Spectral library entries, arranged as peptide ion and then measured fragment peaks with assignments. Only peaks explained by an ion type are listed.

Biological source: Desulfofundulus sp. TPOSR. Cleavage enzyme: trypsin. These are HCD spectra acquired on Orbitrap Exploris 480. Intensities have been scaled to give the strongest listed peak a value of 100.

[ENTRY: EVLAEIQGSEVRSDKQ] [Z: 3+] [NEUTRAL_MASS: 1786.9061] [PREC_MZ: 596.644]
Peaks
101.071:12 [Imm-Q]
102.056:12 [a1]
147.077:25 [y1]
157.135:14 [internal-LA-CO]
185.129:24 [internal-LA]
201.089:27 [internal-AE]
201.124:100 [a2]
211.108:19 [b2-H2O]
215.141:18 [internal-EI-CO]
229.119:69 [b2]
242.150:15 [internal-IQ]
243.135:11 [internal-EI]
275.173:11 [y2]
314.172:40 [internal-LAE]
324.192:40 [b3-H2O]
342.205:15 [b3]
373.174:11 [y3-NH3]
395.229:19 [b4-H2O]
503.253:26 [y9^2]
558.277:24 [y10-H2O^2]
558.772:42 [y10-NH3^2]
567.283:43 [y10^2]
623.825:48 [y11^2]
679.348:16 [y12-H2O^2]
688.347:52 [y12^2]
723.865:77 [y13^2]
732.402:12 [y6]
780.408:44 [y14^2]
987.498:16 [y9-H2O]
1005.501:64 [y9]
1133.561:25 [y10]
Estimated probability: 99%